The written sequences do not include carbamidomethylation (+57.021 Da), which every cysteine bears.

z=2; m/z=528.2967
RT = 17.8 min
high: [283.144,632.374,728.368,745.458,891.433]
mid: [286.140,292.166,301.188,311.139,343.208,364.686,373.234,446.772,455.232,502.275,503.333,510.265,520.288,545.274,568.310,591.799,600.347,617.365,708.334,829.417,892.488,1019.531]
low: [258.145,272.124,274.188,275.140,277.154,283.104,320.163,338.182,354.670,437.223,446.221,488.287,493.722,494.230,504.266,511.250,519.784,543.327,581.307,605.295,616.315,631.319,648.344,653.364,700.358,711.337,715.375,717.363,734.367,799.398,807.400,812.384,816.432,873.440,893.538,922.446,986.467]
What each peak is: 283.14 [a2+] | 311.14 [b2+] | 373.23 [y6++] | 446.77 [y7++] | 503.33 [y4+] | 519.78 [precursor-NH3++] | 632.37 [y5+] | 745.46 [y6+]
Best match: YFLETVRK [very likely, 95%]
Modifications: none
Formula: C50H78N12O13
Monoisotopic mass: 1054.5811 Da
Intensity explained: 35%
Protein match: diguanylate cyclase (MXAN_5199, Q1D1X1)
Organism: Myxococcus xanthus
Neutral mass: 1054.579 Da
Residues whose order the peaks leave open: T5-K8
Apparently also in the isolation window: GDIIYKYPENNVR (3+, m/z 527.61): 274.19 [y2+] | 286.14 [b3+] | 502.28 [y4+] | 631.32 [y5+] | 728.37 [y6+] | 891.43 [y7+] | 1019.53 [y8+]

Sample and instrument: Organism: Myxococcus xanthus DK 1622. Sample details: strain: DK1622 background; material: cells. Digestion enzyme: trypsin. Fragmentation: HCD; instrument: Orbitrap Exploris 480.